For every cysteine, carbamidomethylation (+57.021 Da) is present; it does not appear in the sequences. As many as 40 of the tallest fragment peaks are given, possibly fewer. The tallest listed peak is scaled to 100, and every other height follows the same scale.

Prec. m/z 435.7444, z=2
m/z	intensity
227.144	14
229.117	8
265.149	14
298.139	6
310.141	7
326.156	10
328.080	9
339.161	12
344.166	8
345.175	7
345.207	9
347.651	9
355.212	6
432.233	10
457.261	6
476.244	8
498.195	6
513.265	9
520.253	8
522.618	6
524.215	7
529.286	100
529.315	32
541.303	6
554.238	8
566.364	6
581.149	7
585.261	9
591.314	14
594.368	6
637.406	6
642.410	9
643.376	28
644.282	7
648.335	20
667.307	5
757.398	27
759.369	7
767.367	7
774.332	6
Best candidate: LDLPAWR
P(correct): 95%
PTMs: none
Monoisotopic mass: 869.4759 Da
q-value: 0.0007
Protein match: DNA 3'-5' helicase (addA, A0A0H3CCR6)
Position in protein: 241-247
Organism: Caulobacter vibrioides
Precursor neutral mass: 869.474 Da
Annotation:
432.23: y3+
529.29: y4+
265.15: y4++
757.40: y6+
229.12: b2+
344.17: y2-NH3+

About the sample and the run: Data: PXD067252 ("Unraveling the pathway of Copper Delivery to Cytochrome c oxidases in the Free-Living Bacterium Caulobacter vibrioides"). The sample was obtained from Caulobacter vibrioides NA1000. Experimental condition: strain: NA1000; material: whole cells. Enzyme used for proteolysis: trypsin. Data acquired on timsTOF Pro.